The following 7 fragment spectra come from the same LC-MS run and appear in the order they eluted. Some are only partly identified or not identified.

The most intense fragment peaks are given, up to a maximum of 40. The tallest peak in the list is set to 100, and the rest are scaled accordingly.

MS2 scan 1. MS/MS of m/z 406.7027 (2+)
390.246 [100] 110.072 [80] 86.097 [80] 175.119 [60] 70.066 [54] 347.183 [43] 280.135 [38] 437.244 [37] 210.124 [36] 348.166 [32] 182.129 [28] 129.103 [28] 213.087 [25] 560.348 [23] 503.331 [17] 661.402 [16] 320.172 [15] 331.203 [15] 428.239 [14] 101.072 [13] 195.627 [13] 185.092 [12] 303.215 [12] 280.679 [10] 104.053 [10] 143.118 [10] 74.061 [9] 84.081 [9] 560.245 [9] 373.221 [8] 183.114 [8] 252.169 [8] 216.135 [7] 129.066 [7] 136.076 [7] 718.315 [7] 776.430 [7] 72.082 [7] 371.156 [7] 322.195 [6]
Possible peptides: no reliable match

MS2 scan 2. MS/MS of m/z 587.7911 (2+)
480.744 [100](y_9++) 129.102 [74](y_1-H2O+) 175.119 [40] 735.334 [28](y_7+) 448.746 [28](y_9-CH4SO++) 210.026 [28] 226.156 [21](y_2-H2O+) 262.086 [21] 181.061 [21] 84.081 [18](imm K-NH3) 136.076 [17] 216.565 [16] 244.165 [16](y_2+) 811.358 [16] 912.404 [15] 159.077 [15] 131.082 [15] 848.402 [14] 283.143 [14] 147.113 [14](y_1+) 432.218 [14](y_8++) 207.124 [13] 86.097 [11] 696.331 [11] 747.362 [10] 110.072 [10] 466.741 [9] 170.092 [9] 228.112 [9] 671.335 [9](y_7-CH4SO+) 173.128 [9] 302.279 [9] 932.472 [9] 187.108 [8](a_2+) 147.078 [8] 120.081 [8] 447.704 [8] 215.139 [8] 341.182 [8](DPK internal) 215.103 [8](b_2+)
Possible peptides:
* VDPKDAASM[Oxidation]PK, probability 85%
Share of listed intensity explained: 48%

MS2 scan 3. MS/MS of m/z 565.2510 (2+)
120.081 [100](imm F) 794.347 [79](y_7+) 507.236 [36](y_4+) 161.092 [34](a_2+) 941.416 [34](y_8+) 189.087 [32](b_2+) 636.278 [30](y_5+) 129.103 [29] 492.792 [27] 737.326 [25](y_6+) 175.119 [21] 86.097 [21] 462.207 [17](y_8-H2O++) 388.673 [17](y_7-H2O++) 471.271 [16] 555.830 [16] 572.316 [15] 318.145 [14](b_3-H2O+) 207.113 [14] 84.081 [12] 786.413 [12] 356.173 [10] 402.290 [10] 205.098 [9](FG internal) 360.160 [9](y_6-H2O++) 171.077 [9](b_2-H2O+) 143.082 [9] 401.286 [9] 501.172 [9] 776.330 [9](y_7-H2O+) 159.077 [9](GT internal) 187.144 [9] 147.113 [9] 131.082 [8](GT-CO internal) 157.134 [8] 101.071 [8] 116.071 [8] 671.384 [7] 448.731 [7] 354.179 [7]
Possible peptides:
* TSFGTEGC[Carbamidomethyl]TR[Methyl], probability 98%
Share of listed intensity explained: 62%
Probably mixed in: ITQDVTPAQR (2+), giving 175.119 (y_1+), 471.271 (y_4+), 572.316 (y_5+), 671.384 (y_6+), 786.413 (y_7+)

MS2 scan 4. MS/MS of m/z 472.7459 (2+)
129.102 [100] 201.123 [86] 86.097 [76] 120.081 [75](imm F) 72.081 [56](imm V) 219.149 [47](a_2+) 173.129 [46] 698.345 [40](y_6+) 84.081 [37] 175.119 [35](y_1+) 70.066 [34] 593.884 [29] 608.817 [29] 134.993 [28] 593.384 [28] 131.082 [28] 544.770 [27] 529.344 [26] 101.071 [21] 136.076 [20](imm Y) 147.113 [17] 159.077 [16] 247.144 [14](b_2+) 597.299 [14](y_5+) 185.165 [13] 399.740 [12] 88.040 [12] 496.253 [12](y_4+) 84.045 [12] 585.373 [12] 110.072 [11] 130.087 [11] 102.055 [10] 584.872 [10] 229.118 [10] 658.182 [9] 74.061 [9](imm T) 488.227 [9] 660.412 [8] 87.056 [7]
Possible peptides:
* VFTTYASR, probability 80%

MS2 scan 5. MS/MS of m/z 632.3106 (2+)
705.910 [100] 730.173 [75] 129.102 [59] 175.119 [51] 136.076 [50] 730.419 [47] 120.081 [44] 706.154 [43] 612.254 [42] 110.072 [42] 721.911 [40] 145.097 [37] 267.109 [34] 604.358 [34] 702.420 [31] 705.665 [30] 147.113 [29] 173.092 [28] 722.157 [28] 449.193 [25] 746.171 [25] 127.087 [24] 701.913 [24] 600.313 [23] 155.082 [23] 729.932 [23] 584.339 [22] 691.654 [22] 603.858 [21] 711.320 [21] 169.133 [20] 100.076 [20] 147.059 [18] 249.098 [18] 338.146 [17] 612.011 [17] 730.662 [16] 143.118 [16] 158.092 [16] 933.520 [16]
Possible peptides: unknown

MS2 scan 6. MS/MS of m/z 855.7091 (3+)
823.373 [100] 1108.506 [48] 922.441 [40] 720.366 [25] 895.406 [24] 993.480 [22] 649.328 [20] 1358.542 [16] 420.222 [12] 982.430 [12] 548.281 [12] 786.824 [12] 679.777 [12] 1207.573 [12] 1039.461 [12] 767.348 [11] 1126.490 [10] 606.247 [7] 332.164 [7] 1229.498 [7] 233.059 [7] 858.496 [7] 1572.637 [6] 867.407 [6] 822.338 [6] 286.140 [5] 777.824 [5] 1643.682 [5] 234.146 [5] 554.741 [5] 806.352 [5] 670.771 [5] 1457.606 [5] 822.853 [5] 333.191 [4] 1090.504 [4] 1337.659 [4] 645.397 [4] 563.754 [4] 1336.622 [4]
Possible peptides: no reliable match

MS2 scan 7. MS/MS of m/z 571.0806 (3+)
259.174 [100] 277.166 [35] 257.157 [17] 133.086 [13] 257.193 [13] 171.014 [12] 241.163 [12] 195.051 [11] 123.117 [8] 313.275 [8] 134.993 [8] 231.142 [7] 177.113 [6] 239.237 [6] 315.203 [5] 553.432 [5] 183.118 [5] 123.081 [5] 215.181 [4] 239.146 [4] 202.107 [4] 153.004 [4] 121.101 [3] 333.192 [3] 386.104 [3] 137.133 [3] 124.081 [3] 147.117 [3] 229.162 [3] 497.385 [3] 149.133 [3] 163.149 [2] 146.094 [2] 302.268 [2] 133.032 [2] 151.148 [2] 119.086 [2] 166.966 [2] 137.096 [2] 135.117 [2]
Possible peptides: no reliable match

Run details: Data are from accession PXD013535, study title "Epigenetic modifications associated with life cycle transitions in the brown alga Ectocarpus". Sample: Ectocarpus siliculosus. Sample conditions: strain: Ec32; material: histones from isolated nuclei; extract: acid-extracted histones, SDS-PAGE gel band, protease digest. For digestion, trypsin was used. The spectra come from Q Exactive HF-X, and fragmentation was by HCD.